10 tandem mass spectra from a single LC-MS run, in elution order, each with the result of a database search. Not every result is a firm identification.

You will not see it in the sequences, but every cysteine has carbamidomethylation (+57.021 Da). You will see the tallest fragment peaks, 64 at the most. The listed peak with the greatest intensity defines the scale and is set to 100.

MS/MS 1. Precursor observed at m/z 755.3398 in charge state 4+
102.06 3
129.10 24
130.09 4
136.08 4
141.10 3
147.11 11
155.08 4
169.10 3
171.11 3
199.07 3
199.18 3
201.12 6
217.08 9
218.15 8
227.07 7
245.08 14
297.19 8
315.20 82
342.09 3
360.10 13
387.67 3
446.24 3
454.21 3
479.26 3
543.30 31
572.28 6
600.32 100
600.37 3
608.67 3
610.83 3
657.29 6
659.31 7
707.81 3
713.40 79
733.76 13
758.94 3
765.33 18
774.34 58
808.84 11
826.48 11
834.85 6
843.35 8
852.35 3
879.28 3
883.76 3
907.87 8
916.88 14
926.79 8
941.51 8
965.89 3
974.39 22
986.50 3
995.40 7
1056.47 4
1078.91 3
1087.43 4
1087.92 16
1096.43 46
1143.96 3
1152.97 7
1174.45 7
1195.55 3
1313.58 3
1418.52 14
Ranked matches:
1. SDKGRDDPGQQETDSSEDEDIIGPMPAK at M+1, very high, 99%
Chemical formula: C121H193N35O53S
Explained intensity: 87%
Bond coverage: 19 of 27
Protein match: GPALPP motifs-containing protein 1 (GPALPP1, Q8IXQ4)
Taxon: Homo sapiens
Precursor neutral mass: 3017.330 Da (M+1 peak)
Peak assignments: 600.32 is y6; 315.20 is y3; 713.40 is y7; 774.34 is b7; 1096.43 is b20(2+); 543.30 is y5; 129.10 is y1-H2O; 974.39 is b18(2+); 765.33 is b14(2+); 1087.92 is b20-NH3(2+); 245.08 is int. ED; 916.88 is b17(2+); 360.10 is int. DED; 826.48 is y8; 147.11 is y1; 808.84 is b15(2+); 217.08 is int. TD; 297.19 is y3-H2O; 218.15 is y2; 843.35 is b16-H2O(2+); 941.51 is y9; 907.87 is b17-H2O(2+); 659.31 is b6; 1152.97 is b21(2+); 227.07 is int. ED-H2O; 657.29 is b12(2+); 201.12 is y2-NH3; 1056.47 is b10; 1087.43 is b20-H2O(2+); 130.09 is y1-NH3; 155.08 is int. PG; 1143.96 is b21-H2O(2+); 169.10 is int. PA; 342.09 is int. DED-H2O; 141.10 is int. PA-CO; 446.24 is y4; 387.67 is b7(2+); 707.81 is b13(2+); 1313.58 is b12; 102.06 is immonium E; 199.07 is int. TD-H2O; 852.35 is b16(2+); 171.11 is int. IG; 965.89 is b18-NH3(2+)

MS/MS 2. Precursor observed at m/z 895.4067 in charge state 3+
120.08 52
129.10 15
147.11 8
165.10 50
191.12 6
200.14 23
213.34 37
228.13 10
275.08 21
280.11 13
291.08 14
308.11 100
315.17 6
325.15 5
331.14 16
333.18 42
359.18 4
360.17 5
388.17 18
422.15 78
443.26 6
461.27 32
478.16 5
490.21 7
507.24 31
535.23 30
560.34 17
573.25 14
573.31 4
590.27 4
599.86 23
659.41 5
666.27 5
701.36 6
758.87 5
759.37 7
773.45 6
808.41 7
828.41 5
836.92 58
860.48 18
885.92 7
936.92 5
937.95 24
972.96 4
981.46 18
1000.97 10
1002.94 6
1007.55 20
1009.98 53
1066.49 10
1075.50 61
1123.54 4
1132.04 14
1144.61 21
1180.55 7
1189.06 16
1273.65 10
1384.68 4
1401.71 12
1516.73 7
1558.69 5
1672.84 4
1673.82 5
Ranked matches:
1. FCNIMGSSN[+0.9840]GVDQEHFSNVVKGEK, very high, 98%
Chemical formula: C113H174N32O40S2
Explained intensity: 81%
Bond coverage: 20 of 23
Protein match: Tropomodulin-3 (TMOD3, Q9NYL9)
Taxon: Homo sapiens
Precursor neutral mass: 2683.198 Da
Peak assignments: 308.11 is b2; 422.15 is b3; 1075.50 is y20(2+); 836.92 is y15(2+); 1009.98 is y19(2+); 120.08 is immonium F; 333.18 is y3; 461.27 is y4; 507.24 is a4; 535.23 is b4; 937.95 is y17(2+); 200.14 is int. NI-CO; 1144.61 is y10; 275.08 is int. CN; 1007.55 is y9; 981.46 is y18(2+); 388.17 is int. CNI; 860.48 is y8; 560.34 is y5; 1189.06 is y22(2+); 129.10 is y1-H2O; 1132.04 is y21(2+); 280.11 is a2; 1401.71 is y12; 228.13 is int. NI; 1000.97 is y19-H2O(2+); 1066.49 is y20-H2O(2+); 1273.65 is y11; 147.11 is y1; 885.92 is y16-NH3(2+); 1516.73 is y13; 759.37 is y13(2+) 13C; 1180.55 is y22-NH3(2+); 808.41 is y14(2+); 315.17 is y3-H2O; 701.36 is y12(2+); 773.45 is y7; 443.26 is y4-H2O; 758.87 is y13(2+); 659.41 is y6; 828.41 is y15-NH3(2+); 666.27 is b5; 972.96 is y18-NH3(2+); 1384.68 is y12-NH3; 359.18 is int. NIM; 1672.84 is y15

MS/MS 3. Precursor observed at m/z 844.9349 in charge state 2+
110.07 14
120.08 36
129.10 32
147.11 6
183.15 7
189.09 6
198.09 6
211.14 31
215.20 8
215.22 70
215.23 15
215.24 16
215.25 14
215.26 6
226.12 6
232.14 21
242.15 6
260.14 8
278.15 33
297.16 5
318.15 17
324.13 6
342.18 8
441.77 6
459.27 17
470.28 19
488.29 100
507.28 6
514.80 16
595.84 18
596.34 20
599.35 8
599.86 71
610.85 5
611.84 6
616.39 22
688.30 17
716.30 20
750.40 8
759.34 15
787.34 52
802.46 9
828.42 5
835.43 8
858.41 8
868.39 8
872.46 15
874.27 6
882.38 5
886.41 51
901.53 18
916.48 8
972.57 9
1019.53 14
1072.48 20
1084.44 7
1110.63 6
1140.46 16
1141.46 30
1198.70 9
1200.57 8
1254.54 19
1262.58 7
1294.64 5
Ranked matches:
1. TSFQDHAVWKPLMK at M+1, very high, 99%
Chemical formula: C78H118N20O20S
Explained intensity: 54%
Bond coverage: 8 of 13
Protein match: Armadillo repeat-containing protein 8 (ARMC8, Q8IUR7)
Taxon: Homo sapiens
Precursor neutral mass: 1687.855 Da (M+1 peak)
Peak assignments: 488.29 is y4; 787.34 is b7; 886.41 is b8; 120.08 is immonium F; 278.15 is y2; 129.10 is y1-H2O; 211.14 is int. PL; 616.39 is y5; 1072.48 is b9; 716.30 is b6; 470.28 is y4-H2O; 901.53 is y7; 318.15 is b3-H2O; 688.30 is a6; 759.34 is a7; 110.07 is immonium H; 972.57 is y8; 802.46 is y6; 342.18 is int. PLM; 858.41 is a8; 1200.57 is b10; 750.40 is y12(2+); 260.14 is y2-H2O; 868.39 is b8-H2O; 835.43 is precursor-H2O(2+); 183.15 is int. PL-CO; 147.11 is y1; 324.13 is int. DHA; 189.09 is b2

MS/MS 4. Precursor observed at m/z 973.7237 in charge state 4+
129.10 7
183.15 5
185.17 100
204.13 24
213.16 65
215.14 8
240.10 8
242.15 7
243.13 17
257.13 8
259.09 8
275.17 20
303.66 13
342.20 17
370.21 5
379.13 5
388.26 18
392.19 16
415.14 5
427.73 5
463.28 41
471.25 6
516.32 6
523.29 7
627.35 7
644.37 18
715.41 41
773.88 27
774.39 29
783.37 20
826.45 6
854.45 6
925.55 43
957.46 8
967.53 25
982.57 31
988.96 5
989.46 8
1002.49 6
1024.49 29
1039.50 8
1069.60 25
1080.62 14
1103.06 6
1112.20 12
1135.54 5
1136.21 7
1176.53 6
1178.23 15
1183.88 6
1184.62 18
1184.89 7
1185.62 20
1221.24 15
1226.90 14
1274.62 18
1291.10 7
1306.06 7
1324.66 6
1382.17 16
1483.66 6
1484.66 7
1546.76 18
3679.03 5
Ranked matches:
1. VLEESSIENQDVSQERPHSN[+0.9840]GELQDSGPLAQQLAGK at M+1, high, 85%
Chemical formula: C161H260N48O64
Explained intensity: 62%
Bond coverage: 15 of 35
Protein match: Bridge-like lipid transfer protein family member 3A (BLTP3A, Q6BDS2)
Taxon: Homo sapiens
Precursor neutral mass: 3890.866 Da (M+1 peak)
Peak assignments: 185.17 is a2; 213.16 is b2; 925.55 is y9; 715.41 is y7; 463.28 is y9(2+); 982.57 is y10; 1069.60 is y11; 204.13 is y2; 275.17 is y3; 1185.62 is y12 13C; 1274.62 is y24(2+); 1184.62 is y12; 388.26 is y4; 644.37 is y6; 342.20 is b3; 243.13 is int. LE; 1226.90 is y34(3+); 257.13 is int. QQ; 989.46 is b27(3+); 259.09 is int. EE; 215.14 is int. LE-CO; 1039.50 is b18(2+); 627.35 is y6-NH3; 242.15 is int. LQ; 129.10 is y1-H2O; 471.25 is b4; 516.32 is y5; 1483.66 is b27(2+); 1183.88 is y33(3+); 370.21 is int. QQL

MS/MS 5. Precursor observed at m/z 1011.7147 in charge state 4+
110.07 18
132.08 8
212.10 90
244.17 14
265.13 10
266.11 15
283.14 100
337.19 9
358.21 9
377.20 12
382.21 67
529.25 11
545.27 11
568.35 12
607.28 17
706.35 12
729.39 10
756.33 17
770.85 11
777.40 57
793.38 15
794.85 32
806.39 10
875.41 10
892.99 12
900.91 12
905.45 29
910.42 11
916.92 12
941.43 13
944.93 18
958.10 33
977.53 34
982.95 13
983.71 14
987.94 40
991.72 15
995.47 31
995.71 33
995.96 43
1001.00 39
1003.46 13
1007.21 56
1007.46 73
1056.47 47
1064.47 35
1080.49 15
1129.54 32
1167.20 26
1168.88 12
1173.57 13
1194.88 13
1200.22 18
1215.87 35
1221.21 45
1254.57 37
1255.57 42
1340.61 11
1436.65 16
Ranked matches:
1. NPAVYNFTHQGAGLNM[+15.9949]TVHSALDSDEQSHQAVTEAMR at M+1, low, 50%
2. NPAVYNFTHQGAGLN[+0.9840]M[+15.9949]TVHSALDSDEQSHQAVTEAMR, very low, 30%
3. NPAVYN[+0.9840]FTHQGAGLNM[+15.9949]TVHSALDSDEQSHQAVTEAMR, very low, 5%
Protein match: Unconventional myosin-Ig (MYO1G, B0I1T2)
Taxon: Homo sapiens
Precursor neutral mass: 4042.830 Da (M+1 peak)
Peak assignments for the leading candidate: 283.14 is b3; 212.10 is b2; 1007.46 is precursor-NH3(4+) 13C; 382.21 is b4; 777.40 is y7; 1007.21 is precursor-NH3(4+); 1056.47 is y19(2+); 1221.21 is y33(3+); 995.96 is precursor-CH4SO(4+) 13C2; 987.94 is y18(2+); 995.71 is precursor-CH4SO(4+) 13C; 794.85 is y14(2+); 1129.54 is y10; 995.47 is precursor-CH4SO(4+); 905.45 is y8; 110.07 is immonium H; 607.28 is y5; 266.11 is b3-NH3; 982.95 is y36(4+); 706.35 is y6; 377.20 is y3; 916.92 is b17(2+); 545.27 is b5; 1340.61 is b13-NH3; 806.39 is b7; 265.13 is b3-H2O

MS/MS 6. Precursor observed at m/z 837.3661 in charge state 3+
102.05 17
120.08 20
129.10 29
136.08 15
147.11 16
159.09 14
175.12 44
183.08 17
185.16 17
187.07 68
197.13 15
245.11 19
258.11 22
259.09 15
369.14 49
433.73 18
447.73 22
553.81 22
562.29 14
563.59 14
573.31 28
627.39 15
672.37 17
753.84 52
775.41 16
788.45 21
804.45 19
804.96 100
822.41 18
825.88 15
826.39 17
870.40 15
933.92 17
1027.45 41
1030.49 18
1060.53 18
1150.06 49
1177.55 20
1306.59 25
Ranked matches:
1. EAEGAGEESSGVDTMTHNN[+0.9840]FWLK, low, 45%
2. EAEGAGEESSGVDTMTHN[+0.9840]NFWLK, low, 40%
Protein match: Sorting nexin-4 (SNX4, O95219)
Taxon: Homo sapiens
Precursor neutral mass: 2509.076 Da
Peak assignments for the leading candidate: 753.84 is y12(2+); 369.14 is b4-H2O; 129.10 is y1-H2O; 258.11 is int. AEG; 120.08 is immonium F; 1060.53 is y8; 822.41 is y6; 933.92 is y16(2+); 826.39 is y14(2+) 13C; 183.08 is b2-H2O; 102.05 is a1; 147.11 is y1; 825.88 is y14(2+); 159.09 is immonium W

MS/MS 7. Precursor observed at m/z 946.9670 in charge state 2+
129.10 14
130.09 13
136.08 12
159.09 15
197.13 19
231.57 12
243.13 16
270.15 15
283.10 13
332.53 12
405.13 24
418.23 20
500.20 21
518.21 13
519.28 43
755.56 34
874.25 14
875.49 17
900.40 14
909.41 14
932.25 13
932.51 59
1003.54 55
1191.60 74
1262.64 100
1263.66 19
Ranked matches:
1. SSDDLLAGMAGGVTVTN[+0.9840]GVK, moderate, 80%
Precursor neutral mass: 1891.919 Da
Peak assignments: 1262.64 is y14; 1191.60 is y13; 932.51 is y10; 1003.54 is y11; 519.28 is y5; 405.13 is b4; 500.20 is b5-H2O; 418.23 is y4; 875.49 is y9; 129.10 is y1-H2O; 130.09 is y1-NH3; 518.21 is b5

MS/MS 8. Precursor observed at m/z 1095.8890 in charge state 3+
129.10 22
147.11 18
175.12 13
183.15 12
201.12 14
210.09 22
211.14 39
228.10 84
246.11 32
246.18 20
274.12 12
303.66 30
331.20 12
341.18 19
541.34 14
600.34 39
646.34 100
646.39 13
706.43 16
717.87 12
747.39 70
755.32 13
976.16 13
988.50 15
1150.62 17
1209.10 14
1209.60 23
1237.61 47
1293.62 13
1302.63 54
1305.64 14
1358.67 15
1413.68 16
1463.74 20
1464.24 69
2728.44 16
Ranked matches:
1. GSTLPLLEGPQTDGVTIGDKGECVITPSTDVK at M+1, high, 90%
Chemical formula: C140H234N36O52S
Explained intensity: 68%
Bond coverage: 11 of 31
Protein match: Serine/threonine-protein kinase/endoribonuclease IRE1 (ERN1, O75460)
Taxon: Homo sapiens
Precursor neutral mass: 3284.645 Da (M+1 peak)
Peak assignments: 646.34 is y6; 228.10 is b3-H2O; 747.39 is y7; 1464.24 is y28(2+) 13C; 1237.61 is y24(2+); 211.14 is int. LP; 246.11 is b3; 1209.60 is y23(2+) 13C; 129.10 is y1-H2O; 246.18 is y2; 1463.74 is y28(2+); 341.18 is b4-H2O; 147.11 is y1; 1358.67 is y26(2+); 988.50 is y19(2+); 1305.64 is y12; 201.12 is int. VT; 1209.10 is y23(2+); 1293.62 is y25-NH3(2+); 183.15 is int. LP-CO

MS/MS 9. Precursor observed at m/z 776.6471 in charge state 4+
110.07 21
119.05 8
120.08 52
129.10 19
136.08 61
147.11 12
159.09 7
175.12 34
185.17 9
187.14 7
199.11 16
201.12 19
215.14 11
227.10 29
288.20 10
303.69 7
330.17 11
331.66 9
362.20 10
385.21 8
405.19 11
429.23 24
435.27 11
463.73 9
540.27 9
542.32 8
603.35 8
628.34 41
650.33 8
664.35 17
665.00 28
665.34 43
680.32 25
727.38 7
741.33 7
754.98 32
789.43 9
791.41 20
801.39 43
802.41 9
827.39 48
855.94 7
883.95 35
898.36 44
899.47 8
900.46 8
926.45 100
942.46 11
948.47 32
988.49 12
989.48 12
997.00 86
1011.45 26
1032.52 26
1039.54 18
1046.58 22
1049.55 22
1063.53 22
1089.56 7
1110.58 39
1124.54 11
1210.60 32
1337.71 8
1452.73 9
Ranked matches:
1. RFM[+15.9949]QTFVLAPEGSVANKFYVHNDIFR at M+1, high, 95%
Chemical formula: C143H212N38O38S
Explained intensity: 65%
Bond coverage: 15 of 25
Protein match: Ras GTPase-activating protein-binding protein 1 (G3BP1, Q13283)
Taxon: Homo sapiens
Precursor neutral mass: 3102.559 Da (M+1 peak)
Peak assignments: 926.45 is b7; 997.00 is y17(2+); 136.08 is immonium Y; 120.08 is immonium F; 827.39 is b6; 665.34 is y17(3+) 13C; 801.39 is y6; 1110.58 is b9; 883.95 is y15(2+); 175.12 is y1; 948.47 is y16(2+); 1210.60 is y9; 227.10 is int. PE; 665.00 is y17(3+); 1032.52 is y18(2+); 680.32 is b5; 1063.53 is y8; 1046.58 is b9-CH4SO; 110.07 is immonium H; 1039.54 is b8; 664.35 is y5; 199.11 is int. PE-CO; 988.49 is y17-NH3(2+); 435.27 is y3; 405.19 is b6-H2O(2+); 463.73 is b7(2+); 331.66 is b5-H2O(2+); 1452.73 is y11; 900.46 is y7

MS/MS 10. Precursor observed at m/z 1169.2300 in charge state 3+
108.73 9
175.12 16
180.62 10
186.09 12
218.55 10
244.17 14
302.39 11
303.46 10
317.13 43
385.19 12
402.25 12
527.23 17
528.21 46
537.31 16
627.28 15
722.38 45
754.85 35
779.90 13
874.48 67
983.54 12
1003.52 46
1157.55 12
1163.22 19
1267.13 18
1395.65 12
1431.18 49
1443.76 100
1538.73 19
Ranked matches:
1. QGMLDVAEELCQESGLSVDPSQKEPFVELNR at M+1, high, 90%
Chemical formula: C148H238N40O54S2
Explained intensity: 73%
Bond coverage: 10 of 30
Protein match: E3 ubiquitin-protein transferase RMND5A (RMND5A, Q9H871)
Taxon: Homo sapiens
Precursor neutral mass: 3504.668 Da (M+1 peak)
Peak assignments: 1443.76 is y12; 874.48 is y7; 1431.18 is y25(2+); 528.21 is b5-NH3; 1003.52 is y8; 722.38 is y12(2+); 317.13 is b3; 1163.22 is precursor-NH3(3+); 527.23 is b5-H2O; 175.12 is y1; 627.28 is b6-NH3; 779.90 is y13(2+); 1395.65 is y24(2+); 186.09 is b2; 402.25 is y3

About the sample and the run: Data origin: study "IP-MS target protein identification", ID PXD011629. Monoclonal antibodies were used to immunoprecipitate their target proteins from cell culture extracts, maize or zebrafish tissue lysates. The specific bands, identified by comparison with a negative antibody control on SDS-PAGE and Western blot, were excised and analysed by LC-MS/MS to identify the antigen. Recorded for this sample: material: SDS-PAGE gel band of immunoprecipitate; treatment: immunoprecipitation with monoclonal antibody; extract: antibody pull-down, in-gel digest. Digested with trypsin. Note that fragmentation was by HCD.